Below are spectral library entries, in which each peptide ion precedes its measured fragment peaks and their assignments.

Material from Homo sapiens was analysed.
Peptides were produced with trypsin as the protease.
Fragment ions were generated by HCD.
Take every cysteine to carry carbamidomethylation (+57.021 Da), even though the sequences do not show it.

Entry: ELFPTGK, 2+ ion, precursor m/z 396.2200
* 110.072 = 2
* 120.081 = 100 immonium F
* 129.067 = 2
* 129.103 = 13 y1-H2O+
* 130.087 = 3 y1-NH3+
* 136.076 = 3
* 141.066 = 2
* 147.113 = 6 y1+
* 171.114 = 4 internal PT-CO
* 173.129 = 2
* 175.120 = 3
* 186.124 = 5 y2-H2O+
* 197.129 = 20
* 199.108 = 5 internal PT
* 201.622 = 7 y4++
* 204.135 = 24 y2+
* 215.140 = 28 a2+
* 217.135 = 3 internal FP-CO
* 225.124 = 6 b2-H2O+
* 238.119 = 3 internal PTG-H2O
* 243.135 = 7 b2+
* 245.130 = 4 internal FP
* 256.131 = 3 internal PTG
* 271.140 = 1
* 274.141 = 5
* 275.156 = 7 y5++
* 287.173 = 4 y3-H2O+
* 297.156 = 4
* 305.183 = 23 y3+
* 315.167 = 8
* 346.180 = 2 internal FPT
* 366.215 = 4
* 384.225 = 14 y4-H2O+
* 402.236 = 88 y4+
* 421.209 = 2
* 531.295 = 5 y5-H2O+
* 549.305 = 24 y5+
* 579.361 = 2
* 589.351 = 2
* 593.347 = 2
Probability correct: 0.99

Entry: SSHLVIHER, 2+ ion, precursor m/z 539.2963
* 110.072 = 33 immonium H
* 138.067 = 4
* 147.077 = 2 a2+
* 175.120 = 22 y1+
* 223.156 = 11 internal HL-CO
* 225.099 = 5 internal SH
* 246.100 = 2
* 250.132 = 3
* 251.151 = 19 internal HL
* 264.110 = 10
* 267.109 = 2 internal HE
* 276.110 = 15
* 282.120 = 3
* 294.121 = 21 b3-H2O+
* 304.163 = 7 y2+
* 312.131 = 55 b3+
* 332.210 = 4
* 338.183 = 3 internal SHL
* 350.220 = 5 internal HLV
* 397.221 = 9 a4+
* 407.204 = 3 b4-H2O+
* 424.196 = 4 y3-NH3+
* 425.216 = 28 b4+
* 441.222 = 23 y3+
* 443.752 = 3 y7-NH3++
* 452.263 = 55 y7++
* 495.780 = 10 y8++
* 497.767 = 3
* 506.275 = 3 b5-H2O+
* 512.771 = 2
* 524.286 = 16 b5+
* 530.291 = 8 p-H2O++
* 537.278 = 2 y4-NH3+
* 554.307 = 49 y4+
* 636.352 = 3 y5-NH3+
* 637.365 = 4 b6+
* 653.376 = 100 y5+
* 749.436 = 4 y6-NH3+
* 766.459 = 79 y6+
* 903.512 = 6 y7+
Probability correct: 0.99